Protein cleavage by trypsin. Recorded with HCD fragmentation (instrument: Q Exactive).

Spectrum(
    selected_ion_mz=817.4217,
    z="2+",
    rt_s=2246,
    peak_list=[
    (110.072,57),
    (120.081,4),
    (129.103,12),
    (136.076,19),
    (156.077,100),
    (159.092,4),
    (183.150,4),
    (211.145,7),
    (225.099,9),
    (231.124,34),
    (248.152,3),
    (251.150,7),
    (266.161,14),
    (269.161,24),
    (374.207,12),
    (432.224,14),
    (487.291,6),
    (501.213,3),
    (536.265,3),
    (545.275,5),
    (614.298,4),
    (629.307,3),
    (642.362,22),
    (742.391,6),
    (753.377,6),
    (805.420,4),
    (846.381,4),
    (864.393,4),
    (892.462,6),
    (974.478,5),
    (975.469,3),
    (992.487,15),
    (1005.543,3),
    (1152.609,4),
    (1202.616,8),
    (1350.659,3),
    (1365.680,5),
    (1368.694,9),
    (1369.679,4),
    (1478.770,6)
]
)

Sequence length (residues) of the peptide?
The peptide is 13 residues long.

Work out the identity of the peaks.
y1 +H at 156.08 | y2 +L at 269.16 | y3 +Y at 432.22 | y5 +PI at 642.36 | y6 +Y at 805.42 | y7 +S at 892.46 | y8 +I at 1005.54 | y9 +F at 1152.61 | y11 +SE at 1368.69 | y12^2+ +H at 753.38 | b2 +KH at 266.16 | b5 +SEF at 629.31 | b6 +I at 742.39 | b8 +SY at 992.49 | b9^2+ +P at 545.28 | b10 +I at 1202.62 | b11 +Y at 1365.68 | b12 +L at 1478.77 | y2-H2O at 251.15 | b2-H2O at 248.15 | b8-H2O at 974.48 | b8-NH3 at 975.47 | b9-H2O^2+ at 536.27 | PI-CO internal at 183.15 | PI internal at 211.15 | HS internal at 225.10 | YPI internal at 374.21 | PIYL internal at 487.29 | HSEF internal at 501.21 | Imm-H at 110.07 | Imm-F at 120.08 | Imm-Y at 136.08

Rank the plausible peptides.
KHSEFISYPIYLH
Reliability: 0.99
Next best: none

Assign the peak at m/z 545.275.
That peak, m/z 545.275, is b9^2+: the first 9 residues (KHSEFISYP), charge 2+.